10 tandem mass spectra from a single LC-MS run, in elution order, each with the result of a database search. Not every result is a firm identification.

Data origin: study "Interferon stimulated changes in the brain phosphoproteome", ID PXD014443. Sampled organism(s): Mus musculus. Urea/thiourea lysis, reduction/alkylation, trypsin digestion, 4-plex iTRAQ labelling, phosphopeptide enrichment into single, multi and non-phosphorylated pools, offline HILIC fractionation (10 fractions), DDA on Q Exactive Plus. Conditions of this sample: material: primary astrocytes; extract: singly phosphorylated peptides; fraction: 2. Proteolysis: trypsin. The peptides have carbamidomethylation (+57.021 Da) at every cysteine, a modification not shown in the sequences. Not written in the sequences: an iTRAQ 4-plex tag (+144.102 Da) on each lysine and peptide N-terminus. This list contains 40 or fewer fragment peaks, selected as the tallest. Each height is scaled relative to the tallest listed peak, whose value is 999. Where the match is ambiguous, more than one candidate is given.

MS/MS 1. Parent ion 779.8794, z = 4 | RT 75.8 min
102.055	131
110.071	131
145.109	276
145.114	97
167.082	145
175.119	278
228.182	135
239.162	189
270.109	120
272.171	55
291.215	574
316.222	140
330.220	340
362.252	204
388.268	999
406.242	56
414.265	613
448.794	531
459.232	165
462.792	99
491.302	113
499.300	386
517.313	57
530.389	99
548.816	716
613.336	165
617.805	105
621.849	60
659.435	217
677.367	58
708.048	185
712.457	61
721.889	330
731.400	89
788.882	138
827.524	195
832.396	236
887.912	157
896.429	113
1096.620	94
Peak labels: y(1) (291.215); y(2) (388.268); y(3) (517.313); y(9)++ (617.805); y(12)++ (788.882); y(13)++ (832.396); y(14)++ (896.429); b(2) (530.389); b(3) (659.435); b(3)++ (330.220); y(3)-H2O (499.300); y(14)-NH3++ (887.912); b(5)-H3PO4 (827.524); b(5)-H3PO4++ (414.265); b(6)-H3PO4++ (462.792); b(7)-H3PO4++ (491.302); b(8)-H3PO4 (1096.620); b(8)-H3PO4++ (548.816); b(9)-H3PO4++ (613.336); b(10)-H3PO4++ (677.367); int(PGD) (270.109); Imm-E (102.055); whole tag (145.109)
First choice: KLEVS(ph)PGDEQSNVETREESDEPK isolated at M+2
How sure: firm, 99%
Modified residues: phosphorylation on S5; Chemical formula: C118[13C]9H209N33[15N]3O52P; Species: Mus musculus; Order not fixed by the main ion series: K1-L2, V4-E9, N12-E14, T15-D20

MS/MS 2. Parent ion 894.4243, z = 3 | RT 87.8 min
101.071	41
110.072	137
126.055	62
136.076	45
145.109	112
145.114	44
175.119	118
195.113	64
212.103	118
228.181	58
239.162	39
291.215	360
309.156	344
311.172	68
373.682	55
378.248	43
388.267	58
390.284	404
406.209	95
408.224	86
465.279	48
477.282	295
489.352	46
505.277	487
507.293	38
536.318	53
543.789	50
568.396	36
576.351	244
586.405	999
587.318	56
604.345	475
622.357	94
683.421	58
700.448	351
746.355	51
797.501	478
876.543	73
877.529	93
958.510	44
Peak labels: y(1) (291.215); y(2) (378.248); y(3) (465.279); y(4) (536.318); b(5) (746.355); b(5)++ (373.682); b(7) (958.510); b(8)++ (543.789); Imm-Q (101.071); Imm-Y (136.076); whole tag (145.109)
First choice: RQDSDLVQYGVTS(ph)PSSAEASSK isolated at M+1
How sure: speculative, 20%
Lower-ranked matches: RQDSDLVQY(ph)GVTSPSSAEASSK isolated at M+1 - speculative, 20%; RQDSDLVQYGVTSPS(ph)SAEASSK isolated at M+1 - speculative, 20%; RQDSDLVQYGVTSPSS(ph)AEASSK isolated at M+1 - speculative, 15%
Localization is not certain.

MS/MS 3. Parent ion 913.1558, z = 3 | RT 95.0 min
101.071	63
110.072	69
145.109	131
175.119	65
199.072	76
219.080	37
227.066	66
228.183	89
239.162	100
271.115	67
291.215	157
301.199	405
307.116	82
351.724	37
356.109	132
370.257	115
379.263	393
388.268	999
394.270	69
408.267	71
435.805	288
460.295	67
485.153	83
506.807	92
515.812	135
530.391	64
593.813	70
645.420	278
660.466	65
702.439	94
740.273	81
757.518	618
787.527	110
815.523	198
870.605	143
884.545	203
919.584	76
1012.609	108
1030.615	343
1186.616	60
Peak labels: y(1) (291.215); y(2) (388.268); y(3) (660.466); y(4) (757.518); y(4)++ (379.263); y(5) (870.605); y(5)++ (435.805); b(2) (530.391); b(3) (645.420); b(4) (702.439); b(4)++ (351.724); b(5) (815.523); b(5)++ (408.267); y(2)-H2O (370.257); b(6)-H3PO4 (884.545); b(7)-H3PO4 (1012.609); b(7)-H3PO4++ (506.807); a(5) (787.527); Imm-Q (101.071); whole tag (145.109)
First choice: LKN(deam)GLS(ph)QPSEEEADIPKPK
How sure: good, 90%
Modified residues: deamidation on N3 and phosphorylation on S6; Chemical formula: C106[13C]12H198N27[15N]4O40P; Species: Mus musculus; Order not fixed by the main ion series: L1-K2, S6-D14

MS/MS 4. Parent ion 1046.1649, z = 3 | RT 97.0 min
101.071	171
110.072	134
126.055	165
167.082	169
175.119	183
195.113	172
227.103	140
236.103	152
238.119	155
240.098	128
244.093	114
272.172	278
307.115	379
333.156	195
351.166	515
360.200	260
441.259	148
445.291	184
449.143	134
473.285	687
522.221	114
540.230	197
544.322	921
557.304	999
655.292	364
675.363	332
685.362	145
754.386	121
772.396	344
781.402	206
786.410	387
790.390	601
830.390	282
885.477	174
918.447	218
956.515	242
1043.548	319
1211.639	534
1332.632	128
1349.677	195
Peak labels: y(1) (175.119); y(2) (272.172); y(5) (557.304); y(6) (685.362); y(7) (786.410); y(8) (885.477); y(9) (956.515); y(10) (1043.548); y(12) (1211.639); b(2) (360.200); b(3) (473.285); b(4) (544.322); b(5) (675.363); b(6) (790.390); b(7) (918.447); b(11) (1332.632); a(3) (445.291); int(DQ) (244.093); int(PS(ph)SP) (449.143); Imm-Q (101.071)
First choice: SQLAMDQQTGQQP(ox)PS(ph)SPASAVTQPTSPR isolated at M+1
How sure: tentative, 45%
Lower-ranked matches: SQLAMDQQTGQQPP(ox)S(ph)SPASAVTQPTSPR isolated at M+1 - tentative, 45%
Localization is not certain.
Species: Mus musculus

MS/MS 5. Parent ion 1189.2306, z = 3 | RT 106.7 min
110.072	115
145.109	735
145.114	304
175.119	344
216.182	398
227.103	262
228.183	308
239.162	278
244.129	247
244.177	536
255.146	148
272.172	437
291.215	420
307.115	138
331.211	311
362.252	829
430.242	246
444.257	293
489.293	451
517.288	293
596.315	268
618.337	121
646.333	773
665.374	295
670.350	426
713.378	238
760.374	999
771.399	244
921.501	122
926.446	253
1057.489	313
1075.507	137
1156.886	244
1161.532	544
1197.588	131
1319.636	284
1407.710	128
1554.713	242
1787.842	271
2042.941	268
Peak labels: y(1) (175.119); y(2) (272.172); y(4) (444.257); y(6) (670.350); y(7) (771.399); y(11) (1161.532); b(1) (244.177); b(2) (331.211); b(3) (517.288); b(4) (646.333); b(5) (760.374); y(2)-NH3 (255.146); y(10)-NH3 (1057.489); b(7)-H3PO4 (926.446); a(1) (216.182); a(3) (489.293); a(4) (618.337); int(PE) (227.103); whole tag (145.109)
First choice: VSWENPS(ph)PEKPSAPESAQLSSSETPEATPR isolated at M+2
How sure: fair, 80%

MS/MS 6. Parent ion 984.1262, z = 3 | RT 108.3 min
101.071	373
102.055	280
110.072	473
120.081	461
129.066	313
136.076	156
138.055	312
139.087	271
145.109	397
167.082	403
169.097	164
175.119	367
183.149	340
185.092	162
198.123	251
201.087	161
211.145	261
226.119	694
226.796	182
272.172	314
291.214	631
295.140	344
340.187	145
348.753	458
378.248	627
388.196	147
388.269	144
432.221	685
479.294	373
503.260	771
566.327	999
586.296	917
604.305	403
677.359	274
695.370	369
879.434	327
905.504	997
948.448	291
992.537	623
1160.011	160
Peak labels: y(1) (291.214); y(2) (378.248); y(3) (479.294); y(4) (566.327); y(5) (695.370); y(7) (905.504); y(8) (992.537); b(3) (432.221); b(4) (503.260); b(5) (604.305); b(7) (879.434); y(5)-H2O (677.359); b(5)-H2O (586.296); b(8)-H2O (948.448); int(SP-H2O) (167.082); int(PL-CO) (183.149); int(SP) (185.092); int(PQ-CO) (198.123); int(AE) (201.087); int(PL) (211.145); int(PQ) (226.119); int(PLE) (340.187); Imm-Q (101.071); Imm-E (102.055); Imm-F (120.081); whole tag (145.109)
First choice: DTAATFQSVDGS(ph)PQAEQSPLESTSK isolated at M+1
How sure: tentative, 50%
Lower-ranked matches: DTAATFQS(ph)VDGSPQAEQSPLESTSK isolated at M+1 - tentative, 40%
Localization is not certain.
Species: Mus musculus

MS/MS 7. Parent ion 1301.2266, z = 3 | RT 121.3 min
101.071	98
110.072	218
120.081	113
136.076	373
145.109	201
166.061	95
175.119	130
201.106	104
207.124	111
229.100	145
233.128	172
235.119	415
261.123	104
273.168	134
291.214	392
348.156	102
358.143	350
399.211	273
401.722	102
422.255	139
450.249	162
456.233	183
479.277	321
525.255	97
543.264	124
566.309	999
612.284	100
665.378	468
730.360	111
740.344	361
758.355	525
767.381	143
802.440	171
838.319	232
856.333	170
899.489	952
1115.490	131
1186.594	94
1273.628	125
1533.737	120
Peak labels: y(1) (291.214); y(2) (422.255); y(3) (479.277); y(4) (566.309); y(5) (665.378); y(6) (802.440); y(6)++ (401.722); y(7) (899.489); y(7)++ (450.249); y(10) (1186.594); y(11) (1273.628); y(13) (1533.737); y(13)++ (767.381); b(1) (273.168); b(7) (856.333); b(3)-H3PO4 (399.211); b(4)-H3PO4 (456.233); b(5)-H3PO4 (543.264); b(7)-H3PO4 (758.355); b(7)-H2O (838.319); b(10)-H3PO4 (1115.490); int(PM-CO) (201.106); int(PH-CO) (207.124); int(PM) (229.100); int(PY-CO) (233.128); int(PH) (235.119); int(PY) (261.123); int(PYS) (348.156); int(PME) (358.143); Imm-Q (101.071); Imm-H (110.072); Imm-F (120.081); Imm-Y (136.076); whole tag (145.109)
First choice: QGS(ph)GSSQPMEVQEGYGFGSDDPYSSAEPHVSGMK isolated at M+1
How sure: good, 85%
Modified residues: phosphorylation on S3; Chemical formula: C156[13C]6H243N42[15N]2O62PS2; Species: Mus musculus; Order not fixed by the main ion series: G2-Q7, P8-D21, P22-Y23, S25-E27

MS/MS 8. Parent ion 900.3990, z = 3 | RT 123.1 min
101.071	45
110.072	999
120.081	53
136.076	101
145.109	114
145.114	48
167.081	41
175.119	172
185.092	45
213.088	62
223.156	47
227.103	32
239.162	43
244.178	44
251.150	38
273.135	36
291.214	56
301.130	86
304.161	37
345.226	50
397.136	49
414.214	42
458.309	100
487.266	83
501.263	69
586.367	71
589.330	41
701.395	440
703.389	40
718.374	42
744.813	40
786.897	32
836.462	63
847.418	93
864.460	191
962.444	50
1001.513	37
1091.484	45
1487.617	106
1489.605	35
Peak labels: y(1) (175.119); y(2) (304.161); b(1) (244.178); b(2) (345.226); b(3) (458.309); b(4) (586.367); b(5) (701.395); b(6) (864.460); b(7) (1001.513); b(7)++ (501.263); y(13)-H3PO4 (1487.617); a(6) (836.462); int(PD-CO) (185.092); int(PD) (213.088); int(HL-CO) (223.156); int(HL) (251.150); int(YH-CO) (273.135); int(YH) (301.130); int(YHL) (414.214); Imm-Q (101.071); Imm-H (110.072); Imm-Y (136.076); whole tag (145.109)
First choice: VTLQDYHLPDSDEDEET(ph)AIQ(deam)R
How sure: good, 85%
Modified residues: phosphorylation on T17 and deamidation on Q20; Chemical formula: C108[13C]3H172N28[15N]O47P; Species: Mus musculus; Order not fixed by the main ion series: L8-I19

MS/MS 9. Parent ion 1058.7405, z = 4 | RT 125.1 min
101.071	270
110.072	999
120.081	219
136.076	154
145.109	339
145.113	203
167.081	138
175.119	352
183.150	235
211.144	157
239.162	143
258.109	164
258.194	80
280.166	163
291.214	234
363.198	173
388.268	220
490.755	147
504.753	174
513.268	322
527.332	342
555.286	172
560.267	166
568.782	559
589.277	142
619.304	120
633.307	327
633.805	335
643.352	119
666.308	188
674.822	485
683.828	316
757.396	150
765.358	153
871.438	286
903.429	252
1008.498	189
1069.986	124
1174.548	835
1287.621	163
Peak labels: y(1) (175.119); y(3) (363.198); y(7) (903.429); y(10) (1174.548); y(11) (1287.621); b(1) (258.194); b(4) (643.352); b(5) (757.396); b(6) (871.438); b(7) (1008.498); b(7)++ (504.753); b(8)++ (568.782); b(9)++ (633.307); b(10)++ (683.828); b(11)++ (765.358); b(8)-NH3++ (560.267); b(10)-H2O++ (674.822); int(PL-CO) (183.150); int(PL) (211.144); int(QE) (258.109); Imm-Q (101.071); Imm-H (110.072); Imm-Y (136.076); whole tag (145.109); b(9)++ 13C (633.805)
First choice: LQQENNHQETYPLSVS(ph)PVENNHCLPSSPWQESTR isolated at M+2
How sure: tentative, 50%
Lower-ranked matches: LQQENNHQETYPLS(ph)VSPVENNHCLPSSPWQESTR isolated at M+2 - speculative, 15%; LQQENNHQETYPLS(ph)VSPVEN(deam)NHCLPSSPWQESTR isolated at M+1 - speculative, 10%; LQQENNHQETYPLS(ph)VSPVENN(deam)HCLPSSPWQESTR isolated at M+1 - speculative, 10%
Species: Mus musculus

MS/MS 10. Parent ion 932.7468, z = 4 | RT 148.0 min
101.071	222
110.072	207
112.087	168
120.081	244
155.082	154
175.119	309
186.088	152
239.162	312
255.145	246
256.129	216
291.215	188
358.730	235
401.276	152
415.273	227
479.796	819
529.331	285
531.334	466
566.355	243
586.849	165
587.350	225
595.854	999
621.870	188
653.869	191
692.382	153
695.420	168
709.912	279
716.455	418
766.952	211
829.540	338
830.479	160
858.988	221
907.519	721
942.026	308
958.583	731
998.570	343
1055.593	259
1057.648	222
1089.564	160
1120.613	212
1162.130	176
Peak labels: y(1) (175.119); y(6) (695.420); y(9)++ (531.334); y(10)++ (595.854); y(12)++ (709.912); y(14)++ (830.479); y(15)++ (858.988); y(16)++ (907.519); b(4) (716.455); b(4)++ (358.730); b(5) (829.540); b(5)++ (415.273); b(6) (958.583); b(6)++ (479.796); b(7) (1057.648); b(7)++ (529.331); b(9)++ (621.870); y(2)-NH3 (255.145); y(10)-H2O++ (586.849); y(17)-H3PO4++ (942.026); y(18)-H3PO4++ (998.570); y(19)-H3PO4++ (1055.593); b(19)-H3PO4++ (1162.130); int(PG) (155.082); int(GQ) (186.088); Imm-Q (101.071); Imm-R-NH3 (112.087); y(10)-H2O++ 13C (587.350)
First choice: KIGELEVGQM(ox)ENIS(ph)PGQIIDEPIRPVNIPR isolated at M+2
How sure: good, 95%
Modified residues: oxidation on M10 and phosphorylation on S14; Chemical formula: C154[13C]6H270N43[15N]2O52PS; Species: Mus musculus; Order not fixed by the main ion series: K1-E4, G8-Q9, M10-S14, Q17-I18, I19-D20, P22-R24, P25-P29